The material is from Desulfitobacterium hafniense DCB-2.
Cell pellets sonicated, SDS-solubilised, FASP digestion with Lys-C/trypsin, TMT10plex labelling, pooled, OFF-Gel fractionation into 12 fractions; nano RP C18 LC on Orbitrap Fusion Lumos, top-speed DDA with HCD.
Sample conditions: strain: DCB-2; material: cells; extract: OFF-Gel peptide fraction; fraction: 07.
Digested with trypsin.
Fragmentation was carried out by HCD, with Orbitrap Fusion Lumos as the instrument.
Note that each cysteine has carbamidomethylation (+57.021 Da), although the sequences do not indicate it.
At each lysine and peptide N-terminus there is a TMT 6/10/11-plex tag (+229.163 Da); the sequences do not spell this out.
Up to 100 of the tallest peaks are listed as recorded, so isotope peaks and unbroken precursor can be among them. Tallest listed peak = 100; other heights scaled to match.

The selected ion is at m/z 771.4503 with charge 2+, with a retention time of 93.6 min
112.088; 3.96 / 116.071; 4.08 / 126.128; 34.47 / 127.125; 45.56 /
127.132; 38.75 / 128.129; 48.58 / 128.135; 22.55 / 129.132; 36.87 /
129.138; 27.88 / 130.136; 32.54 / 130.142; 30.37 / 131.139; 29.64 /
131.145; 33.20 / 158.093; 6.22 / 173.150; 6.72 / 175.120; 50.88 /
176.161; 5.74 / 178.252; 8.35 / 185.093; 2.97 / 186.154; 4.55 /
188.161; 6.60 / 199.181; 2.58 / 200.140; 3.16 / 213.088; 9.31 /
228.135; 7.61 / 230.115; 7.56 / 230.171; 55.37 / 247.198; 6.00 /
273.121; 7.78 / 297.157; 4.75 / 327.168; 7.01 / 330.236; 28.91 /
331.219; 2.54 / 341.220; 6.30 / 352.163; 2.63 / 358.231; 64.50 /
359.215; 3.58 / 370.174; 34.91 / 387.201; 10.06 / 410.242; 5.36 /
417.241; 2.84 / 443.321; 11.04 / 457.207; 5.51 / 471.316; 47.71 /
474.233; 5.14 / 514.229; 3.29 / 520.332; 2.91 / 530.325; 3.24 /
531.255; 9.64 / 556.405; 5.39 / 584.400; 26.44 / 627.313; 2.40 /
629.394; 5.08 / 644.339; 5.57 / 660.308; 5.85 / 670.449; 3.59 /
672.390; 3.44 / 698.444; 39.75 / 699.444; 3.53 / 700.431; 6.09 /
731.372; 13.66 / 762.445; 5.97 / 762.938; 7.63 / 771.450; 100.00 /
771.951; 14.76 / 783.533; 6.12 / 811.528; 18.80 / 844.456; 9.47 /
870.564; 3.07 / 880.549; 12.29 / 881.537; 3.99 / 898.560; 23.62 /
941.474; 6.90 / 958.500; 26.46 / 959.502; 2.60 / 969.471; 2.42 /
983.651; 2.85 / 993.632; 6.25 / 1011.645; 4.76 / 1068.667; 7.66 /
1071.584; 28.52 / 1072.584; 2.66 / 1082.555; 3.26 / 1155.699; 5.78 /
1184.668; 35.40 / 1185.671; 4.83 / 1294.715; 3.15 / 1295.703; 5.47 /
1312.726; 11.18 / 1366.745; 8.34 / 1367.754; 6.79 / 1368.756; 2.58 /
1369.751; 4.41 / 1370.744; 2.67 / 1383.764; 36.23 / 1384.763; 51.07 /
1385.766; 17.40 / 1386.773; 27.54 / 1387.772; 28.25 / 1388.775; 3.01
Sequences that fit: {"QLINLSIGSPDR": 0.99}
Chemical formula: C64[13C]4H117N18[15N]O21 | Explained intensity: 79% | Bonds covered: 10 of 11 | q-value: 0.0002 | Taxon: Desulfitobacterium hafniense | Order not shown by the fragments: P10-D11
Assignments: 771.450 precursor++, 358.231 b1+, 230.171 cleaved tag, 175.120 y1+, 128.129 reporter, 471.316 b2+, 127.125 reporter, 698.444 b4+, 127.132 reporter, 129.132 reporter, 1184.668 y11+, 370.174 y3-NH3+, 126.128 reporter, 131.145 reporter, 130.136 reporter, 130.142 reporter, 131.139 reporter, 330.236 a1+, 1071.584 y10+, 129.138 reporter, 958.500 y9+, 584.400 b3+, 898.560 b6+, 128.135 reporter, 811.528 b5+, 771.951 precursor++ M+1, 731.372 y7+, 880.549 b6-H2O+, 443.321 a2+, 387.201 y3+, 531.255 y5+, 844.456 y8+, 213.088 internal PD, 273.121 y2-NH3+, 1068.667 b8+, 762.938 precursor-NH3++, 228.135 internal IN, 941.474 y9-NH3+, 341.220 internal LIN, 993.632 b7-H2O+, 158.093 y1-NH3+, 783.533 a5+, 762.445 precursor-H2O++, 1155.699 b9+, 644.339 y6+, 457.207 y4-NH3+, 556.405 a3+, 474.233 y4+, 1185.671 y11+ M+1, 1011.645 b7+, 881.537 b6-NH3+, 112.088 imm R-NH3, 670.449 a4+, 699.444 b4+ M+1, 514.229 y5-NH3+, 200.140 internal IN-CO, 870.564 a6+, 185.093 internal SP, 983.651 a7+, 1072.584 y10+ M+1, 959.502 y9+ M+1, 627.313 y6-NH3+